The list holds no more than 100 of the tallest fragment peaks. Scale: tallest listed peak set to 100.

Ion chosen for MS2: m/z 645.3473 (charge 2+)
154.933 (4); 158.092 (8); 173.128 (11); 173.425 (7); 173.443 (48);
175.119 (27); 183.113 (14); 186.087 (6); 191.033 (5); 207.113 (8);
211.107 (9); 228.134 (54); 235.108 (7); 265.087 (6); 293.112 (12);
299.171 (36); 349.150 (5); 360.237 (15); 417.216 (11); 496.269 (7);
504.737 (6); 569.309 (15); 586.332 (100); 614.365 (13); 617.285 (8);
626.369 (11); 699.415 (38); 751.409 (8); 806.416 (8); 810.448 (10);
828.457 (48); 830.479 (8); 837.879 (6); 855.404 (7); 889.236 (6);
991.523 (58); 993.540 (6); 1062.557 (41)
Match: LNAYEIPEGKR (99%)
Monoisotopic mass: 1288.6776 Da
Precursor error: +1.9 ppm
Explained intensity: 73%
Cleavages seen: 7 of 10
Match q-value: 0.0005
Source protein: DNA gyrase subunit A (gyrA, Q18C90)
Protein's organism: Clostridioides difficile
Observed mass: 1288.680 Da
Matched peaks: 586.332 y5, 991.523 y8, 228.134 b2, 828.457 y7, 1062.557 y9, 699.415 y6, 299.171 b3, 175.119 y1, 569.309 y5-17, 360.237 y3, 293.112 int YE, 810.448 y7-18, 211.107 b2-17, 158.092 y1-17, 207.113 int AY-28, 496.269 y8^2, 235.108 int AY, 186.087 int NA, 349.150 int NAY

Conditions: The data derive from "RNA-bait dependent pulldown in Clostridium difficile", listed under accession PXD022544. The sample derives from Clostridioides difficile 630. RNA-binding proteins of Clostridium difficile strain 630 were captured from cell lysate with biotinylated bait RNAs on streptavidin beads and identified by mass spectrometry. Conditions of this sample: strain: 630; material: cell lysate; extract: RNA-bait pull-down eluate (streptavidin beads). Digested with trypsin. Measured on Orbitrap Fusion (HCD).